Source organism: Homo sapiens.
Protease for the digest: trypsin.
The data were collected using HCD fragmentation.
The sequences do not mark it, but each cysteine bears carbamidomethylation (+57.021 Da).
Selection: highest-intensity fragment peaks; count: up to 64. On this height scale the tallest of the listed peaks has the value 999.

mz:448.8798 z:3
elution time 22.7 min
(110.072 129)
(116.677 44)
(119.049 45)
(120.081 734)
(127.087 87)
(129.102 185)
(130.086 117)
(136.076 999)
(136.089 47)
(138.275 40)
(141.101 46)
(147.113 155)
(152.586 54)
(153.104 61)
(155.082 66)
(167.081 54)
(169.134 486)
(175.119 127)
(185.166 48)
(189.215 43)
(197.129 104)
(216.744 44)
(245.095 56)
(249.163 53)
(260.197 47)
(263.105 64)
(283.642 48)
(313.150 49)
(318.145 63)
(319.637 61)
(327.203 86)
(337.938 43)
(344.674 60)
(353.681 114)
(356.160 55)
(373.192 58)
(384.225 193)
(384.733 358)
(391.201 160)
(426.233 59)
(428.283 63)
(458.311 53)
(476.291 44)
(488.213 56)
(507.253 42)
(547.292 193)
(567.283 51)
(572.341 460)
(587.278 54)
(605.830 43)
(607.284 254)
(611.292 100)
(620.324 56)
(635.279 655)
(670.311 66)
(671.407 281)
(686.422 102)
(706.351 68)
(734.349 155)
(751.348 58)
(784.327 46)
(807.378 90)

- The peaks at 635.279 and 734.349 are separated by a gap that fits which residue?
  Delta = 99.070; match: valine (V) (residue mass 99.068).

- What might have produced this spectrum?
  FDRSEVYGPM[Oxidation]K
Confidence: 90%
Alternatives: FDRSEVYGP[Oxidation]MK - 10%
Too few site-determining ions to place the modification firmly.

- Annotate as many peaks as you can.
  immonium F = 120.081, y1-H2O = 129.102, y1-NH3 = 130.086, immonium Y = 136.076, y1 = 147.113, b2-H2O = 245.095, b2 = 263.105, b5++ = 318.145, y3-CH4SO = 327.203, y3-H2O = 373.192, y4-CH4SO = 384.225, y3 = 391.201, internal DRSE = 488.213, y5-CH4SO = 547.292, a5 = 607.284, y5 = 611.292, b5 = 635.279, a6 = 706.351, b6 = 734.349

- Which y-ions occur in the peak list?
  y1, y3 and y5.

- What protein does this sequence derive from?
  Aminopeptidase N (ANPEP, P15144), residues 709 to 719.

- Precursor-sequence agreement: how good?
  The error is -0.3 ppm relative to the theoretical m/z of 448.8799.